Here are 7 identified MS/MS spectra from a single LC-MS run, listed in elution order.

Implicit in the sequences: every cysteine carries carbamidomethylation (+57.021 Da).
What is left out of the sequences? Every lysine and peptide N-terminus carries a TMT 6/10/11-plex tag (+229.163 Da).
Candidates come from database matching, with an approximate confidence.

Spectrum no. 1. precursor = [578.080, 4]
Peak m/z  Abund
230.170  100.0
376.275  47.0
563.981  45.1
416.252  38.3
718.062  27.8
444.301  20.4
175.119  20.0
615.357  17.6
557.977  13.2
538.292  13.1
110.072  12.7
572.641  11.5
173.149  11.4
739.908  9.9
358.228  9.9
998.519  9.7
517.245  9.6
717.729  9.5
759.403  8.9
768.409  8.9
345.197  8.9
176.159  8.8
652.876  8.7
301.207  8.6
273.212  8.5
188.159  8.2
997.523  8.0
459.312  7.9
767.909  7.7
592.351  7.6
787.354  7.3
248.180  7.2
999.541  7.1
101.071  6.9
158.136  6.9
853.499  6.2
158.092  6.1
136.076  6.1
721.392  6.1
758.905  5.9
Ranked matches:
  KEDSSPKEETDK, probability 90%
Chemical formula: C88[13C]16H173N19[15N]4O34; Intensity explained: 37%; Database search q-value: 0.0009; Protein match: Adipocyte enhancer-binding protein 1 (AEBP1, Q8IUX7); Order not shown by the fragments: K1-D3, P6-E8, T10-D11
Explained peaks: y1+ = 376.28; y3+ = 592.35; y4+ = 721.39; y7++ = 652.88; y9++ = 739.91; b3++ = 416.25; tag ion = 230.17

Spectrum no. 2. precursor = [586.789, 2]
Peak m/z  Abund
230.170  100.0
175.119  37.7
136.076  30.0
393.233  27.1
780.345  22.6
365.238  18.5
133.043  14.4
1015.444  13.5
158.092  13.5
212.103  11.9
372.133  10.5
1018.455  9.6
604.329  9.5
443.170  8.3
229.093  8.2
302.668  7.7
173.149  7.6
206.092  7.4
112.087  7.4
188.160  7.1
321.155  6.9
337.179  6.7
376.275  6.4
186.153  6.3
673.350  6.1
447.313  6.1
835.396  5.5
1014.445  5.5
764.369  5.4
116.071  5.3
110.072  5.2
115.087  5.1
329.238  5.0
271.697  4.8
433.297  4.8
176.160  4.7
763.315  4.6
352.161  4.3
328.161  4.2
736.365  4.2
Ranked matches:
  YPNCAYR, probability 99%
Chemical formula: C49[13C]4H78N13[15N]O14S; Intensity explained: 66%; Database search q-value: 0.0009; Protein match: Ribonuclease pancreatic (RNASE1, P07998); Order not shown by the fragments: P2-N3, C4-A5
Explained peaks: y1+ = 175.12; y6+ = 780.35; b1+ = 393.23; b3+ = 604.33; b5+ = 835.40; y1-NH3+ = 158.09; y2-NH3+ = 321.16; y6-NH3+ = 763.32; a1+ = 365.24; int(PNC) = 372.13; int(PNCA) = 443.17; immonium R-NH3 = 112.09; immonium C(cam) = 133.04; immonium Y = 136.08; tag ion = 230.17

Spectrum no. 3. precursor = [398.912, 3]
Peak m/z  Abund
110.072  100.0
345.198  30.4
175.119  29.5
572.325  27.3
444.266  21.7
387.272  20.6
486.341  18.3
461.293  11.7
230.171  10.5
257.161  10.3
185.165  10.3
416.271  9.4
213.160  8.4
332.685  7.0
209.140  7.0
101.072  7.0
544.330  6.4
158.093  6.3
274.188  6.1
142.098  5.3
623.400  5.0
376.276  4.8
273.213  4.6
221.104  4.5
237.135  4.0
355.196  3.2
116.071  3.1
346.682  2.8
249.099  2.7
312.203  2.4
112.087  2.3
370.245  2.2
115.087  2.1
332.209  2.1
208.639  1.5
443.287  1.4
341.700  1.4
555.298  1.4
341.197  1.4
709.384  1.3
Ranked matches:
  DVQHVIVR, probability 99%
Chemical formula: C50[13C]4H92N15[15N]O14; Intensity explained: 87%; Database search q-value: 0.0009; Protein match: Proprotein convertase subtilisin/kexin type 5 (PCSK5, Q92824); Order not shown by the fragments: none
Explained peaks: y1+ = 175.12; y2+ = 274.19; y3+ = 387.27; y4+ = 486.34; y5+ = 623.40; y5++ = 312.20; b1+ = 345.20; b2+ = 444.27; b3+ = 572.33; b4+ = 709.38; b4++ = 355.20; y1-NH3+ = 158.09; y2-NH3+ = 257.16; y3-NH3+ = 370.25; b3-NH3+ = 555.30; b4-NH3++ = 346.68; a2+ = 416.27; a3+ = 544.33; int(VI-CO) = 185.17; int(HV-CO) = 209.14; int(VI) = 213.16; int(HV) = 237.14; immonium Q = 101.07; immonium H = 110.07; immonium R-NH3 = 112.09; tag ion = 230.17

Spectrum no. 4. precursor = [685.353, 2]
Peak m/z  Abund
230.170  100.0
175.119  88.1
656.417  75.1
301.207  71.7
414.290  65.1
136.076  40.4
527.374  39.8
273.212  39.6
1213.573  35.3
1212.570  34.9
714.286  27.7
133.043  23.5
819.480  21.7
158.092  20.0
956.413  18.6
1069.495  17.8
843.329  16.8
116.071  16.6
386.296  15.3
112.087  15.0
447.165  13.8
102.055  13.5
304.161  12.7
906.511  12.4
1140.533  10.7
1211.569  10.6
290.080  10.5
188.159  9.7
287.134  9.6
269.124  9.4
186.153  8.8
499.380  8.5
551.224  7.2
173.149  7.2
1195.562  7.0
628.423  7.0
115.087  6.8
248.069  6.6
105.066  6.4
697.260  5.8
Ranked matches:
  ALIEYSCER, probability 99%
Chemical formula: C56[13C]4H97N14[15N]O19S; Intensity explained: 83%; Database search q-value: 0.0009; Protein match: MAM domain-containing protein 2 (MAMDC2, Q7Z304); Order not shown by the fragments: none
Explained peaks: y1+ = 175.12; y2+ = 304.16; y4+ = 551.22; y5+ = 714.29; y6+ = 843.33; y7+ = 956.41; y8+ = 1069.50; b1+ = 301.21; b2+ = 414.29; b3+ = 527.37; b4+ = 656.42; b5+ = 819.48; b6+ = 906.51; y1-NH3+ = 158.09; y2-NH3+ = 287.13; y3-NH3+ = 447.17; y5-NH3+ = 697.26; a1+ = 273.21; a2+ = 386.30; a3+ = 499.38; a4+ = 628.42; int(SC) = 248.07; int(CE) = 290.08; immonium E = 102.06; immonium R-NH3 = 112.09; immonium C(cam) = 133.04; immonium Y = 136.08; tag ion = 230.17

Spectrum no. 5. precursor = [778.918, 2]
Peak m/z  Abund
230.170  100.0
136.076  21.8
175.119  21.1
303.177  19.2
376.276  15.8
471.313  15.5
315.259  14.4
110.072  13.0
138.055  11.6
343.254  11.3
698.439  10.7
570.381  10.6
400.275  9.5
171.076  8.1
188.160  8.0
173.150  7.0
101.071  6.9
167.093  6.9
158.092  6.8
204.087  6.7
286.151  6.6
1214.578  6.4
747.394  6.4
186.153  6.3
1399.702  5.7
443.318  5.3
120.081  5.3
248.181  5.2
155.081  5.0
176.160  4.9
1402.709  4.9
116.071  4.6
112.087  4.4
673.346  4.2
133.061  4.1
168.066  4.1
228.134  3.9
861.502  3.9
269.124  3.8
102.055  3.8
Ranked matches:
  IGAVQYTYEQR, probability 99%
Chemical formula: C67[13C]4H110N17[15N]O21; Intensity explained: 67%; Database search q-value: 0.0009; Protein match: Vitrin (VIT, Q6UXI7); Order not shown by the fragments: T7-E9
Explained peaks: y1+ = 175.12; y2+ = 303.18; y10+ = 1214.58; b1+ = 343.25; b2+ = 400.28; b3+ = 471.31; b4+ = 570.38; b5+ = 698.44; b6+ = 861.50; y1-NH3+ = 158.09; y2-NH3+ = 286.15; a1+ = 315.26; a3+ = 443.32; int(GAV) = 228.13; immonium Q = 101.07; immonium E = 102.06; immonium R-NH3 = 112.09; immonium Y = 136.08; tag ion = 230.17

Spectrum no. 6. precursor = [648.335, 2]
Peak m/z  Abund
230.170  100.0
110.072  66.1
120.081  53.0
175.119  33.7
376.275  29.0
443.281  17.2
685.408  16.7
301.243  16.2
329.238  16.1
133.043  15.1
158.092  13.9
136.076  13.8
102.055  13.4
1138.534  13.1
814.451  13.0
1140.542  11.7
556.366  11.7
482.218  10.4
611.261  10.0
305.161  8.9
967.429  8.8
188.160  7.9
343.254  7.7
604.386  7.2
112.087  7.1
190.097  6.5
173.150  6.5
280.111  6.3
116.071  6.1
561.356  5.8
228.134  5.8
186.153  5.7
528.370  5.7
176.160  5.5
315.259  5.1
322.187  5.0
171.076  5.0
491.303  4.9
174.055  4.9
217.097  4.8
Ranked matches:
  VNLEECFR, probability 99%
Chemical formula: C53[13C]4H91N14[15N]O17S; Intensity explained: 62%; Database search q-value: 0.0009; Protein match: Desmocollin-3 (DSC3, Q14574); Order not shown by the fragments: none
Explained peaks: y1+ = 175.12; y2+ = 322.19; y3+ = 482.22; y4+ = 611.26; y7+ = 967.43; b1+ = 329.24; b2+ = 443.28; b3+ = 556.37; b4+ = 685.41; b5+ = 814.45; y1-NH3+ = 158.09; y2-NH3+ = 305.16; a1+ = 301.24; a3+ = 528.37; immonium E = 102.06; immonium R-NH3 = 112.09; immonium F = 120.08; immonium C(cam) = 133.04; tag ion = 230.17

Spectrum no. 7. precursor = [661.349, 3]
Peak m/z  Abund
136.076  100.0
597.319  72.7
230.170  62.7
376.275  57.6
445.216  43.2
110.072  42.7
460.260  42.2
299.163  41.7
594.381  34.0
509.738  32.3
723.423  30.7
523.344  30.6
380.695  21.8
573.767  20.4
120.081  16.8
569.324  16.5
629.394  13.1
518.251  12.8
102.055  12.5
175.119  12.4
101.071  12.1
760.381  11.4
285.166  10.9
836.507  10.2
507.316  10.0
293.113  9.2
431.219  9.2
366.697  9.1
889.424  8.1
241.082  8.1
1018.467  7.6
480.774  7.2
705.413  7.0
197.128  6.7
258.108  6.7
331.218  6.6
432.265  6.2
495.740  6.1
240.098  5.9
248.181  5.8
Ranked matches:
  TEHYEEQIEAFK, probability 99%
Chemical formula: C84[13C]8H138N18[15N]2O28; Intensity explained: 87%; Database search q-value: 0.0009; Protein match: Complement component C9 (C9, P02748); Order not shown by the fragments: none
Explained peaks: y1+ = 376.28; y2+ = 523.34; y3+ = 594.38; y4+ = 723.42; y5+ = 836.51; b1+ = 331.22; b2+ = 460.26; b3+ = 597.32; b3++ = 299.16; b4+ = 760.38; b4++ = 380.70; b5+ = 889.42; b5++ = 445.22; b6+ = 1018.47; b6++ = 509.74; b7++ = 573.77; y4-H2O+ = 705.41; a2+ = 432.27; a3+ = 569.32; int(EQ-H2O) = 240.10; int(EQ) = 258.11; int(YE) = 293.11; immonium Q = 101.07; immonium E = 102.06; immonium H = 110.07; immonium F = 120.08; immonium Y = 136.08; tag ion = 230.17

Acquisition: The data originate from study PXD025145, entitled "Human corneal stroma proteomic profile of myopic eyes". The sample analysed here came from Homo sapiens. Proteins were proteolysed with trypsin. Setup: Q Exactive, HCD.